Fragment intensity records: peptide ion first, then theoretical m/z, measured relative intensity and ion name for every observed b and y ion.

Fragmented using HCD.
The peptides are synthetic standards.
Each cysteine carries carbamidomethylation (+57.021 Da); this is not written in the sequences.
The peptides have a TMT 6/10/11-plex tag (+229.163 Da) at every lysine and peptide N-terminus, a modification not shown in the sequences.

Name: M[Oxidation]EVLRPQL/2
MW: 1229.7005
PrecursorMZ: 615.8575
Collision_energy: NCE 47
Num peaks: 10
132.10 130 y1
260.16 210 y2
357.21 999 y3
377.21 70 b1
506.25 260 b2
513.31 849 y4
605.32 150 b3
626.40 310 y5
725.47 340 y6
854.51 370 y7

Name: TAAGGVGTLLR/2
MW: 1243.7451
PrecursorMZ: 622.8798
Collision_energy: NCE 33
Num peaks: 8
175.12 999 y1
331.22 500 b1
402.26 250 b2
473.29 250 b3
772.47 250 y8
843.50 250 y9
844.47 500 b8
914.54 250 y10

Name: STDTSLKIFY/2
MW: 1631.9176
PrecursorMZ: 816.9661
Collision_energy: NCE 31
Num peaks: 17
317.20 110 b1
329.15 10 y2
418.25 60 b2
533.28 549 b3
596.35 829 b7++
634.32 80 b4
652.89 969 b8++
721.36 110 b5
726.43 999 b9++
799.49 180 y4
834.44 160 b6
912.58 70 y5
999.61 100 y6
1100.66 450 y7
1191.70 30 b7
1215.68 70 y8
1316.73 120 y9